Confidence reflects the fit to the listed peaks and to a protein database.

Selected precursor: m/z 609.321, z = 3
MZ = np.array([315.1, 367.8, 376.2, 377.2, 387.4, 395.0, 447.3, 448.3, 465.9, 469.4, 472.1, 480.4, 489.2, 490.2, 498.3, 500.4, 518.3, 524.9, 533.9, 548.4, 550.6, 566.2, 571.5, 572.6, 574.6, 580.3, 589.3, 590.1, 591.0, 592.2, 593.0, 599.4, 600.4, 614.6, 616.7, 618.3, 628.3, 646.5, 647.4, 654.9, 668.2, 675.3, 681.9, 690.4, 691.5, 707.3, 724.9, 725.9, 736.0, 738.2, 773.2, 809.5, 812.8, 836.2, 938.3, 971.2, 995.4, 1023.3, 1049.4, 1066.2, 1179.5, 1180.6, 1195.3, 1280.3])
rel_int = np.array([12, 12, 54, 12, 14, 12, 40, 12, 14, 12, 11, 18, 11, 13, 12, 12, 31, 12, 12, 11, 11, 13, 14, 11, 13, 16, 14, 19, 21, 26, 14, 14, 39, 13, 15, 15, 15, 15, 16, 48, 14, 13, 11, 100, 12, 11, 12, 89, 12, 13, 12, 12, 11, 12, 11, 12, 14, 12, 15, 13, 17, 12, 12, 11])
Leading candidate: FFVADTANEALEAAK[TMT6plex] [confident, 99%]
PTMs: a TMT 6/10/11-plex tag on K15 | From protein: Succinate--CoA ligase [GDP-forming] subunit beta, mitochondrial (SUCLG2, Q96I99) | Position in protein: 59-73 | Taxon: Homo sapiens | Measured neutral mass: 1824.941 Da | Residues whose order the peaks leave open: F1-D5, T6-E9
Assignments: 376.2 is y1, 377.2 is y1+i, 447.3 is y2, 448.3 is y2+i, 489.2 is b9-H2O^2, 498.3 is b9^2, 518.3 is y3, 533.9 is b10^2, 580.3 is b5, 647.4 is y4, 654.9 is b12^2, 690.4 is b13^2, 725.9 is b14^2, 995.4 is b9, 1179.5 is b11, 1180.6 is b11+i

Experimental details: Material from Homo sapiens was analysed. Enzymatic digestion was performed using trypsin. Peptides were fragmented with CID and the spectra were recorded on Orbitrap Fusion. Fragments were measured at unit resolution, so match them within 0.5 m/z.